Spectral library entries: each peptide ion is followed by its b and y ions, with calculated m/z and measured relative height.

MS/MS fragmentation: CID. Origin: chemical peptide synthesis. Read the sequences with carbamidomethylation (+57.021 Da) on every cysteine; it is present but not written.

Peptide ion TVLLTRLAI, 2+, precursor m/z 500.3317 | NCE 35
201.123	29	b2
203.139	8	y2
314.207	20	b3
316.223	4	y3
342.724	3	b6 2+
399.266	14	b7 2+
400.274	21	y7 2+
427.292	16	b4
434.784	90	b8 2+
472.324	16	y4
528.339	4	b5
573.372	36	y5
684.440	12	b6
686.456	34	y6
797.524	28	b7
799.540	100	y7
868.561	51	b8

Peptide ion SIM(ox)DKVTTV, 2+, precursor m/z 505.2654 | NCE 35
201.123	25	b2
219.134	23	y2
320.182	9	y3
348.159	11	b3
396.202	3	b7 2+
405.207	65	y7 2+
419.250	5	y4
446.726	35	b8 2+
461.749	6	y8 2+
463.186	4	b4
547.345	5	y5
591.281	10	b5
662.372	31	y6
690.349	21	b6
791.397	42	b7
809.407	100	y7
892.444	24	b8

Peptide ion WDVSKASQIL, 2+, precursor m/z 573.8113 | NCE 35
245.186	22	y2
302.114	45	b2
373.245	10	y3
373.724	2	y7 2+
401.182	30	b3
423.258	2	y8 2+
451.722	20	b8 2+
460.277	11	y4
488.214	12	b4
508.264	100	b9 2+
531.314	8	y5
616.309	20	b5
659.409	11	y6
687.346	15	b6
746.441	60	y7
774.378	13	b7
845.509	65	y8
902.437	63	b8
960.536	8	y9
1015.521	13	b9

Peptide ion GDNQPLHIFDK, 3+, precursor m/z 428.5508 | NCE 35
173.056	8	b2
287.099	1	b3
330.179	6	y5 2+
381.680	2	b7 2+
386.721	4	y6 2+
409.208	4	y3
415.157	7	b4
435.248	31	y7 2+
499.277	7	y8 2+
522.292	3	y4
556.298	100	y9 2+
569.270	2	b10 2+
659.351	4	y5
869.488	3	y7

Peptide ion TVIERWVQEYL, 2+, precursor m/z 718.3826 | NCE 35
295.165	12	y2
314.207	1	b3
393.219	1	b6 2+
424.208	8	y3
443.250	1	b4
506.782	4	b8 2+
552.266	25	y4
561.783	6	y8 2+
571.304	79	b9 2+
599.351	11	b5
618.325	11	y9 2+
651.335	13	y5
652.835	100	b10 2+
667.859	7	y10 2+
785.430	8	b6
837.414	7	y6
884.499	62	b7
993.515	5	y7
1012.557	39	b8
1122.558	5	y8
1141.600	64	b9
1235.642	4	y9
1304.663	2	b10

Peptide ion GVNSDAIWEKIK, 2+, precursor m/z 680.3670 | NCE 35
260.197	7	y2
271.140	4	b3
358.172	3	b4
388.292	17	y3
444.271	6	y7 2+
473.199	8	b5
501.785	3	y8 2+
517.334	17	y4
544.236	6	b6
545.301	12	y9 2+
550.772	2	b10 2+
602.322	100	y10 2+
651.856	3	y11 2+
657.320	13	b7
703.414	61	y5
816.498	30	y6
843.400	5	b8
887.535	54	y7
972.442	8	b9
1002.562	23	y8
1089.594	23	y9
1100.537	5	b10
1203.637	18	y10
1213.621	23	b11